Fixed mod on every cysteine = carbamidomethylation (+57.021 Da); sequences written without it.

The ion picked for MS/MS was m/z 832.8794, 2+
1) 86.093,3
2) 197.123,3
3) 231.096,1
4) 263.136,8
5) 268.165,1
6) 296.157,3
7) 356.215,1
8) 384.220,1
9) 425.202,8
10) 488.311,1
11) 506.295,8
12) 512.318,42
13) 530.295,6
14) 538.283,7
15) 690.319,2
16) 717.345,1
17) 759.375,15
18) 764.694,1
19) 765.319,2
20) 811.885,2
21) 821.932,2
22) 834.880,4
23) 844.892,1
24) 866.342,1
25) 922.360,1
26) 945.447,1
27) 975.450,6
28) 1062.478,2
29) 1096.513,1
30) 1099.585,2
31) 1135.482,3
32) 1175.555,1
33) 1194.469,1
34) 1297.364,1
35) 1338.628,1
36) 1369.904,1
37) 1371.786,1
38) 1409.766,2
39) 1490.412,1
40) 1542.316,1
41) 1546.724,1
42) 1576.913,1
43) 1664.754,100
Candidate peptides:
1. VTESLCPICVDDEK, 0.60
Peak assignments: 690.319 b6; 765.319 y6; 975.450 y8; 1135.482 y9; 1664.754 parent

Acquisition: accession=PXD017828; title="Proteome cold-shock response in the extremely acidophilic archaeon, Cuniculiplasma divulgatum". The origin of the sample is Cuniculiplasma divulgatum. The sample: strain: S5 (JCM 30642T); material: cells; medium: modified DSMZ medium 88. Proteins were cut into peptides with trypsin.